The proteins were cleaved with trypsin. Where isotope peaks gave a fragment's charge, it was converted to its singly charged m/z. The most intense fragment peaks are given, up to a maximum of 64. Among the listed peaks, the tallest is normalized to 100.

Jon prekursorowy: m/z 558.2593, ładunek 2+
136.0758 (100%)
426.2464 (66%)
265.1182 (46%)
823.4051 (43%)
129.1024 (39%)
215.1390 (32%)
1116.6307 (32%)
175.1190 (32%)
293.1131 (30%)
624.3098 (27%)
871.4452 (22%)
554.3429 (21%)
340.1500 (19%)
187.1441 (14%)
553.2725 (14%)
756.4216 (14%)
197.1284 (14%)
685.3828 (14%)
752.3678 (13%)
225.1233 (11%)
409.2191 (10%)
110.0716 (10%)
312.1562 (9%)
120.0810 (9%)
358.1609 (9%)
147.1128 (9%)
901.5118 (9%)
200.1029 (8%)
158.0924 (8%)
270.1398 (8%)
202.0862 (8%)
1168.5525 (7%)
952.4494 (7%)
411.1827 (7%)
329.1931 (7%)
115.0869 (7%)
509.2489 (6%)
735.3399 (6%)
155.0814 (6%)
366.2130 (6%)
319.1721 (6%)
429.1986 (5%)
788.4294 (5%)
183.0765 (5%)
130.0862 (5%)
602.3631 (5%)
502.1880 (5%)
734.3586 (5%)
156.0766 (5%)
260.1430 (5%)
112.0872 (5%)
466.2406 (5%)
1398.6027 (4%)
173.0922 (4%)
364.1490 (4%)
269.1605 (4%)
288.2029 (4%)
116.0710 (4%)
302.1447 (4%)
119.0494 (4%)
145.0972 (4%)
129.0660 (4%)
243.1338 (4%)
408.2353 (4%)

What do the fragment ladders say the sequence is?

The precursor, m/z 558.2593 with charge state 2+, has neutral mass 1114.504 Da.

Series: y; read from: C-terminus; start: water plus a proton (19.018):
y1 175.1190: +156.1012 = R
y3 319.1721: +144.0531 = tentatively G + S, order unknown
y4 466.2406: +147.0685 = F
y5 553.2725: +87.0319 = S
y6 624.3098: +71.0373 = A
y7 752.3678: +128.0580 = Q
y8 823.4051: +71.0373 = A
y9 952.4494: +129.0443 = E
Gap from the last y ion to MH+: 163.06 = Y

b series, N-terminal residue first, counted from a proton (1.007):
b2 293.1131: +292.1058 = tentatively E + Y, order unknown
b3 364.1490: +71.0359 = A

The steps fix YEAQASF<gap 144.0531>R, where a mass stands for residues that they leave open.

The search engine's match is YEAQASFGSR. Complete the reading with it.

Gap 144.0531 -> GS (144.053)
The peptide's calculated mass is 1114.504 Da.

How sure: confident
Peak annotations:
| m/z | ion |
|---|---|
| 136.0758 | imm(Y) |
| 265.1182 | a(2) |
| 823.4051 | y(8) |
| 175.1190 | y(1) |
| 293.1131 | b(2) |
| 624.3098 | y(6) |
| 553.2725 | y(5) |
| 752.3678 | y(7) |
| 120.0810 | imm(F) |
| 200.1029 | internal-AQ |
| 158.0924 | y(1)-NH3 |
| 952.4494 | y(9) |
| 735.3399 | y(7)-NH3 |
| 319.1721 | y(3) |
| 734.3586 | y(7)-H2O |
| 112.0872 | imm(R-NH3) |
| 466.2406 | y(4) |
| 364.1490 | b(3) |
| 302.1447 | y(3)-NH3 |